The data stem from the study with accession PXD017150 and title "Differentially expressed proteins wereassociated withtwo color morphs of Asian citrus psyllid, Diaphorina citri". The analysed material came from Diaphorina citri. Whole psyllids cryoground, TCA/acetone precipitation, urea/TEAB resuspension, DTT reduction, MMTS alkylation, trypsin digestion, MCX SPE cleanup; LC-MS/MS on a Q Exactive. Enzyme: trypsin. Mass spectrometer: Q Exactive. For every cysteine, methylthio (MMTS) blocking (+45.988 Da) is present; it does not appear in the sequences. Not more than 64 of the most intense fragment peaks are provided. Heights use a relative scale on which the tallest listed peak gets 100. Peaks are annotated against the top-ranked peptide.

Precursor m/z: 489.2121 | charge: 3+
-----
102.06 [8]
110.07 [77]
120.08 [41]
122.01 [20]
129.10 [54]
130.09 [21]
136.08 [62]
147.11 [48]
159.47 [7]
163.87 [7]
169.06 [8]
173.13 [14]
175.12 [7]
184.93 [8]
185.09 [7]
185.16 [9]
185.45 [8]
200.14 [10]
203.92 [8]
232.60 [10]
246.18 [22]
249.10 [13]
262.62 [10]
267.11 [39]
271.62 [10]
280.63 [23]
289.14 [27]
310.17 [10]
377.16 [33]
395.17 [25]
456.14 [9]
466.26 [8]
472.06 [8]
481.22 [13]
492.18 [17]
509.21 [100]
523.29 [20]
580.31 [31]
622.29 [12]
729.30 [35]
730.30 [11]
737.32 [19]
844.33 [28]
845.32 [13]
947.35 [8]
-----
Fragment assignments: imm. E at 102.06 | imm. H at 110.07 | y1-H2O at 129.10 | y1-NH3 at 130.09 | imm. Y at 136.08 | y1 at 147.11 | y2 at 246.18 | b2-H2O at 249.10 | b2 at 267.11 | b3-H2O at 377.16 | b3 at 395.17 | y4 at 466.26 | a4 at 481.22 | b4-NH3 at 492.18 | b4 at 509.21 | y5 at 523.29 | y6 at 580.31 | b5 at 622.29 | y7 at 729.30 | b6 at 737.32 | y8 at 844.33
Leading candidate: HEQNIDCGGGYVK [99%]
Modified residues: only the fixed ones
Chemical formula: C60H92N18O21S2
Share of listed intensity explained: 70%
Bond coverage: 10 of 12
Precursor neutral mass: 1464.614 Da
Residues whose order the peaks leave open: H1-E2, G10-Y11